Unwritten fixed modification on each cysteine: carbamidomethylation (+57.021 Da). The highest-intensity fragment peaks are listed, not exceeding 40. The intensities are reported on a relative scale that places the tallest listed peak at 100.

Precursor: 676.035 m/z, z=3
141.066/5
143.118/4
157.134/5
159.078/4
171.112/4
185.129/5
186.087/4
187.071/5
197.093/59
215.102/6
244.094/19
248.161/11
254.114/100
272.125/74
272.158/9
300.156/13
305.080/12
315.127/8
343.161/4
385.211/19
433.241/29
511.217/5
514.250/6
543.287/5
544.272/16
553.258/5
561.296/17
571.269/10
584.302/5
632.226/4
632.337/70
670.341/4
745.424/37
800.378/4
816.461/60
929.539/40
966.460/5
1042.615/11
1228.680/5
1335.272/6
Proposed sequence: [Acetyl]-ATGLEGVQDALLAIAQGQTK
Est. probability: 99%
PTMs: acetylation on the N-terminus | Explained intensity: 94% | Backbone bonds with an ion: 15 of 19 | Neutral mass: 2025.083 Da
Peak assignments:
y2: 248.161
y4: 433.241
y5: 561.296
y6: 632.337
y7: 745.424
y8: 816.461
y9: 929.539
y10: 1042.615
y12: 1228.680
b2: 215.102
b3: 272.125
b4: 385.211
b5: 514.250
b6: 571.269
b7: 670.341
y5-H2O: 543.287
y5-NH3: 544.272
b2-H2O: 197.093
b3-H2O: 254.114
b6-H2O: 553.258
b10-H2O: 966.460
int. TG-H2O: 141.066
int. GL-CO: 143.118
int. AL-CO: 157.134
int. TG: 159.078
int. GL: 171.112
int. AL: 185.129
int. QG: 186.087
int. EG: 187.071
int. QD: 244.094
int. TGL: 272.158
int. GLE: 300.156
int. VQD: 343.161

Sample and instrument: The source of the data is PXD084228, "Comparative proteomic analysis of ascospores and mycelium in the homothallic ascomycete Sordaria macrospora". The biological material was derived from Sordaria macrospora. Conditions of this sample: genotype: wild type; medium: SWG medium. Protease used: trypsin. These are HCD spectra acquired on Q Exactive HF.